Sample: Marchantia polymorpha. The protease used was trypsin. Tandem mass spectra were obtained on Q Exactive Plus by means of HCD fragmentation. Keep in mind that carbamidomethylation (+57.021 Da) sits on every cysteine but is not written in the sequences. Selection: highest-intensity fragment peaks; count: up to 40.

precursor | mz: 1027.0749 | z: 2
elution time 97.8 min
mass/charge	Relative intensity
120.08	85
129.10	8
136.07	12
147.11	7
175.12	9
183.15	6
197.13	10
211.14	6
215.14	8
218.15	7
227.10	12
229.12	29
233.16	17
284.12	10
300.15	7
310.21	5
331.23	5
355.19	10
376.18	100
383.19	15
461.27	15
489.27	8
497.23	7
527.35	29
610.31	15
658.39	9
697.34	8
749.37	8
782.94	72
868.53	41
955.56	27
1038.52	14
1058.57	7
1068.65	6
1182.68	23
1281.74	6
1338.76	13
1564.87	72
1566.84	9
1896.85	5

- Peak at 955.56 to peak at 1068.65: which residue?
  The spacing of 113.09 matches leucine or isoleucine (L/I), whose residue mass is 113.08.

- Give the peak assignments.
  147.11  y1 +K
218.15  y2 +A
331.23  y3 +L
527.35  y5 +PV
658.39  y6 +M
868.53  y8 +PI
955.56  y9 +S
1068.65  y10 +L
1182.68  y11 +N
1281.74  y12 +V
1338.76  y13 +G
1564.87  y15 +PE
782.94  y15(2+)
229.12  b2 +LD
376.18  b3 +F
489.27  b4 +I
129.10  y1-H2O
461.27  a4
183.15  int. IP-CO
197.13  int. PV
211.14  int. IP
227.10  int. PE
284.12  int. PEG
310.21  int. PVL
383.19  int. PEGV
497.23  int. PEGVN
610.31  int. PEGVNL
120.08  Imm-F

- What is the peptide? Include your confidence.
  LDFIPEGVNLSPIMPVLAK
Est. probability: 99%

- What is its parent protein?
  Protein kinase domain-containing protein (AXG93_4905s1280, A0A176VHJ8), residues 462 to 480.

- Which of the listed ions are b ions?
  b2, b3 and b4.